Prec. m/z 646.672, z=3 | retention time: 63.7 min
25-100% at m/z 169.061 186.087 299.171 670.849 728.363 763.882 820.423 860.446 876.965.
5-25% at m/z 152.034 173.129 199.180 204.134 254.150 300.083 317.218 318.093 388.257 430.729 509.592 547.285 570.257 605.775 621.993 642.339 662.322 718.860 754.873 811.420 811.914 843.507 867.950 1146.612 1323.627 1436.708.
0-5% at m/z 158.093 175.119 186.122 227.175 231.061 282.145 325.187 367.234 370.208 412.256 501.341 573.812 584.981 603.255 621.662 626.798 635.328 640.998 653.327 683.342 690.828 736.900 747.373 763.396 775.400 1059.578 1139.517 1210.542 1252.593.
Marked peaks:
158.093: a2
169.061: b2-NH3
186.087: b2
186.122: y2-H2O
199.180: int. II-CO
204.134: y2
227.175: int. II
282.145: b3-NH3
299.171: b3
317.218: y3
388.257: y4
412.256: b4
501.341: y5
547.285: y16 3+
573.812: y11 2+
584.981: y17 3+
640.998: parent-NH3 3+
642.339: y12 2+
670.849: y13 2+
728.363: y14 2+
754.873: y15-H2O 2+
763.882: y15 2+
811.420: y16-H2O 2+
811.914: y16-NH3 2+
820.423: y16 2+
843.507: y8
867.950: b17 2+
876.965: y17 2+
1059.578: y10
1146.612: y11
Putative peptide: GQIIADGHSTDRGELALGK
Probability correct: 99%
Theoretical neutral mass: 1936.9967 Da
Matched intensity: 74%
Bonds covered: 13 of 18
From protein: DNA-directed RNA polymerase subunit beta (rpoB, O67762)
Residues: 864-882
Taxon: Aquifex aeolicus

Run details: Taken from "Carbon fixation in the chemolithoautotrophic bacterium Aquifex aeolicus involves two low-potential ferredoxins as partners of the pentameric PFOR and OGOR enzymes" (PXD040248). Sample source (organism): Aquifex aeolicus. Sample details: strain: VF5; material: cells; medium: SME mineral medium with H2/CO2 and thiosulfate; time: late exponential phase; extract: soluble fraction. Enzymatic digestion was performed using trypsin. Acquisition details: instrument Q Exactive, fragmentation HCD.